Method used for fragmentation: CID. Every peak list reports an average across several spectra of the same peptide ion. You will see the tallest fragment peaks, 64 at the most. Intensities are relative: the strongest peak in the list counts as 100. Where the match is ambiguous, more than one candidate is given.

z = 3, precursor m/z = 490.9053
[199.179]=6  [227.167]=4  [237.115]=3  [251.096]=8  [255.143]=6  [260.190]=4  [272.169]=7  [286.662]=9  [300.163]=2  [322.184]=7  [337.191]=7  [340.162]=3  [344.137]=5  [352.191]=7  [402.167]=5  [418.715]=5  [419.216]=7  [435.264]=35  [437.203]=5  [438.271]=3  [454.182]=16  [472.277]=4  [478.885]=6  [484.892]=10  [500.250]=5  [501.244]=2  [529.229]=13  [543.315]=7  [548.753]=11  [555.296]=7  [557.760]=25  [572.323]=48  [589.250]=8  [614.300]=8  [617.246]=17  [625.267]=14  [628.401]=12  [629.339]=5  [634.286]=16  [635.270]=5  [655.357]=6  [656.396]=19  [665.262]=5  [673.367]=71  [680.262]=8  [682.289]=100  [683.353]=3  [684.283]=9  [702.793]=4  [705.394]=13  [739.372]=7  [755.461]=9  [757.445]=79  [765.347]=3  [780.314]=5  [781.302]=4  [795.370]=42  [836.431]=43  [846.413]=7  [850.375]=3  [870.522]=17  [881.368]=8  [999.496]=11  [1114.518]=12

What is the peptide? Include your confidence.
QDIDYYTHLFR
Confidence: 0.99

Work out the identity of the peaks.
286.66 is y4++, 322.18 is y2, 337.19 is y5++, 344.14 is internal DID, 352.19 is internal THL, 402.17 is internal YTH, 418.72 is y6++, 435.26 is y3, 454.18 is b4-H2O, 484.89 is prec-H2O+++, 500.25 is y7++, 548.75 is y8-H2O++, 555.30 is y4-NH3, 557.76 is y8++, 572.32 is y4, 614.30 is y9++, 617.25 is b5-H2O, 635.27 is b5, 655.36 is y5-H2O, 673.37 is y5, 780.31 is b6-H2O, 781.30 is b6-NH3, 836.43 is y6, 881.37 is b7-H2O, 999.50 is y7, 1114.52 is y8